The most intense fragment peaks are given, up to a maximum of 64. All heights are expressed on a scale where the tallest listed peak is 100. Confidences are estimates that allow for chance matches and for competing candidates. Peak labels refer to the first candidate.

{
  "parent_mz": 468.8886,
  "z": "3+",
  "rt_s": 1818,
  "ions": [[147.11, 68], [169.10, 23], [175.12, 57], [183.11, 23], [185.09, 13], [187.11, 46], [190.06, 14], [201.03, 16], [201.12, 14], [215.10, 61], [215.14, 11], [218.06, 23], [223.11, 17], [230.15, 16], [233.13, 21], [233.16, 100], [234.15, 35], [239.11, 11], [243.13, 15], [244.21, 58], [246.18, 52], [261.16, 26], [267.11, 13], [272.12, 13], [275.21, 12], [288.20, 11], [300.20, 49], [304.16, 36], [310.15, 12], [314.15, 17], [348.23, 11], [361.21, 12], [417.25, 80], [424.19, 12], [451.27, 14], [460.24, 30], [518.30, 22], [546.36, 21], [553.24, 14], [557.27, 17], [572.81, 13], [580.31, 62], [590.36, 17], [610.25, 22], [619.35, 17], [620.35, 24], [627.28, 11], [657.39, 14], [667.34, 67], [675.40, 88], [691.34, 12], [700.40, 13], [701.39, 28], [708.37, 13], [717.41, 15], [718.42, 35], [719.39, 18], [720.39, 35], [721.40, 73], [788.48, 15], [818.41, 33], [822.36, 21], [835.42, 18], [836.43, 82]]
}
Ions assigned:
y3	417.25
y5	667.34
y4	580.31
y1	175.12
y2	304.16
b6	610.25
b5	553.24
b3	310.15
b4	424.19
Rank 1: ATHNEGQSYLER
Assignment confidence: high, 99%
Lower-ranked matches: none found
Molecular formula: C58H89N19O22 | Backbone bonds with an ion: 9 of 11 | From protein: Threonylcarbamoyladenosine tRNA methylthiotransferase (EHI_141830, C4LW30) | Position in protein: 119-130 | Taxon: Entamoeba histolytica | Measured neutral mass: 1403.644 Da

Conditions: The analysed material came from Entamoeba histolytica HM-1:IMSS. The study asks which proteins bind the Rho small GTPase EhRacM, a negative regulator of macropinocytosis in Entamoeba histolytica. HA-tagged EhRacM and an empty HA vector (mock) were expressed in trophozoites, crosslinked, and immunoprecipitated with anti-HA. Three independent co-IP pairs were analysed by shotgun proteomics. Cleaved with trypsin. The peptides were measured on Orbitrap Fusion Lumos.